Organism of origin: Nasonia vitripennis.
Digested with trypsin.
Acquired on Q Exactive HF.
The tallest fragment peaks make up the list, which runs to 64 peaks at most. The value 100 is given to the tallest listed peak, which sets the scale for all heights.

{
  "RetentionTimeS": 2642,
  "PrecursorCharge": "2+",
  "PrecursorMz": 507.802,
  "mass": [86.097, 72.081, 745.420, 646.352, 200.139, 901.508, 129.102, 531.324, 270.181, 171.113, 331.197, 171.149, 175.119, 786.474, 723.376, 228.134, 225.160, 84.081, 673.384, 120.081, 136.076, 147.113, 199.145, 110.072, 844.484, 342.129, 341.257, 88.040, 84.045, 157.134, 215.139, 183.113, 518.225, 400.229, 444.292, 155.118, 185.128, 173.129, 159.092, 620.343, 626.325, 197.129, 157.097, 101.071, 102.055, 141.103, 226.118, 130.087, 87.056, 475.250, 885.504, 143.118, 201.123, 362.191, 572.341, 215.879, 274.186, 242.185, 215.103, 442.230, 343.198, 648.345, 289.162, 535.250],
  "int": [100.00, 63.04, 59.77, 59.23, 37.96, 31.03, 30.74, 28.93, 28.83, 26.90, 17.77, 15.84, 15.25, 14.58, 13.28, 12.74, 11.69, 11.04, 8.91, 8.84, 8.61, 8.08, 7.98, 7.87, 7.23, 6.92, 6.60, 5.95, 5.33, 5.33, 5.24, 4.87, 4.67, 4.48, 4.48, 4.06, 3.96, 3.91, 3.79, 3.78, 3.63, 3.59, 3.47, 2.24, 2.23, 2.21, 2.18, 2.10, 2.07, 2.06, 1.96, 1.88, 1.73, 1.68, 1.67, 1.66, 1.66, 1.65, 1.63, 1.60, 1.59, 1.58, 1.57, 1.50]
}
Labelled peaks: 72.081 (imm. V); 86.097 (imm. L/I); 88.040 (imm. D); 129.102 (internal GV-CO); 143.118 (a2); 157.097 (internal GV); 171.113 (b2); 171.149 (internal VV-CO); 175.119 (y1); 199.145 (internal VV); 215.103 (internal VD); 242.185 (a3); 270.181 (b3); 274.186 (y2); 444.292 (y4); 531.324 (y5); 646.352 (y6); 745.420 (y7); 844.484 (y8); 901.508 (y9)
Leading candidate: IGVVDSAVVR
Assignment confidence: confident
Other possibilities: n/a
Mods: none
Molecular formula: C44H79N13O14
Calculated monoisotopic mass: 1013.5869 Da
Matched intensity: 65%
Bond coverage: 8 of 9
Taxon: Nasonia vitripennis